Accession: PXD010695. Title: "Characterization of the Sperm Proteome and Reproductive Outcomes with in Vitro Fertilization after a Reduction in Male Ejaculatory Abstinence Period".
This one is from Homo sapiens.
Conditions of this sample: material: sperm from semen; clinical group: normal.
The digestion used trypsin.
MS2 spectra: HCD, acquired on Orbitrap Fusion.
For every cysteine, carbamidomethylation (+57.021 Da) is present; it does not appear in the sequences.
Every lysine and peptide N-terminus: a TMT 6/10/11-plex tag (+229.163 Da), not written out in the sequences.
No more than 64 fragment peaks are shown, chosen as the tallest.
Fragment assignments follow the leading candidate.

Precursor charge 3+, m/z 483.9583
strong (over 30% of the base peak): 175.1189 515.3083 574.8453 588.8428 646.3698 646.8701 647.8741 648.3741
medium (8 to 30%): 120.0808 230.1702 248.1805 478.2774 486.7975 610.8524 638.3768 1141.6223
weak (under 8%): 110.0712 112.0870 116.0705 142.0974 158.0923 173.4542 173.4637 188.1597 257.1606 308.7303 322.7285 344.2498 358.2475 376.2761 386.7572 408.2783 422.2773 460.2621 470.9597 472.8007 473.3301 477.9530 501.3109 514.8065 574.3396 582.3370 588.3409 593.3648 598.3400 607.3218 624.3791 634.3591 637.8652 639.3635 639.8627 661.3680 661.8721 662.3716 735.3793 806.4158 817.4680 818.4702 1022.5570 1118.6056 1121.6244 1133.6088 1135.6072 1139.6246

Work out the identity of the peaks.
112.09: imm. R-NH3, 120.08: imm. F, 158.09: y1-NH3, 175.12: y1, 230.17: intact tag, 257.16: y2-NH3, 322.73: b2++, 358.25: b3++, 386.76: b4++, 422.28: b5++, 477.95: precursor-H2O+++, 478.28: y4, 486.80: b6++, 515.31: b7++, 582.34: y9++, 588.84: b8++, 607.32: y5, 638.38: b9++, 735.38: y7, 806.42: y8

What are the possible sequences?
GKAGAEGFVR (confidence 99%)

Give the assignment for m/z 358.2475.
m/z 358.2475 represents b3++, namely the first 3 residues (GKA), charge 2+.